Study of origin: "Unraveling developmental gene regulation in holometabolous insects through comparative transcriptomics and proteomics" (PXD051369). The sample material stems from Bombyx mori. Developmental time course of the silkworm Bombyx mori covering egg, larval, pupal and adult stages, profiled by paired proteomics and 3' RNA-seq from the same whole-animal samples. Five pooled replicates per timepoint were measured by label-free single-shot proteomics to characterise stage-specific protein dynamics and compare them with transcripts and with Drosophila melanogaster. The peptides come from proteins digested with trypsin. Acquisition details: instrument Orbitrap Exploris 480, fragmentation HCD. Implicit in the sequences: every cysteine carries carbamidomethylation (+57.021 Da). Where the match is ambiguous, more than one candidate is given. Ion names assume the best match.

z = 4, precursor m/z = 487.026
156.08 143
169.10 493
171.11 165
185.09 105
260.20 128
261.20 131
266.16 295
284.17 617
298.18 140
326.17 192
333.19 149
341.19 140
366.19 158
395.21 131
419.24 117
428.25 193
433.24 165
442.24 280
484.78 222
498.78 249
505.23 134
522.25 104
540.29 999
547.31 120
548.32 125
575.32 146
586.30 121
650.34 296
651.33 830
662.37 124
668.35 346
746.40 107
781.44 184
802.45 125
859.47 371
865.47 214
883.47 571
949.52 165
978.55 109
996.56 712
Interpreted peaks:
| m/z | ion |
|---|---|
| 169.10 | internal PA |
| 185.09 | b2 |
| 266.16 | y2-H2O |
| 284.17 | y2 |
| 298.18 | b3 |
| 326.17 | y6-NH3(2+) |
| 395.21 | y3-NH3 |
| 433.24 | b8-H2O(2+) |
| 442.24 | b8(2+) |
| 498.78 | b9(2+) |
| 540.29 | y5 |
| 547.31 | b10(2+) |
| 548.32 | b5 |
| 651.33 | y6-NH3 |
| 668.35 | y6 |
| 781.44 | y7 |
| 865.47 | b8-H2O |
| 883.47 | b8 |
| 949.52 | y9 |
| 978.55 | b9-H2O |
| 996.56 | b9 |
ID: PSLIHSTFLPALQGAQHK (99%)
PTMs: none; Elemental formula: C89H141N25O24; Calculated mass: 1944.0581 Da; Backbone bonds with an ion: 10 of 17; Source protein: Tryptophan--tRNA ligase, cytoplasmic (A0A8R1WEP8); Residues: 264-281; Protein's organism: Bombyx mori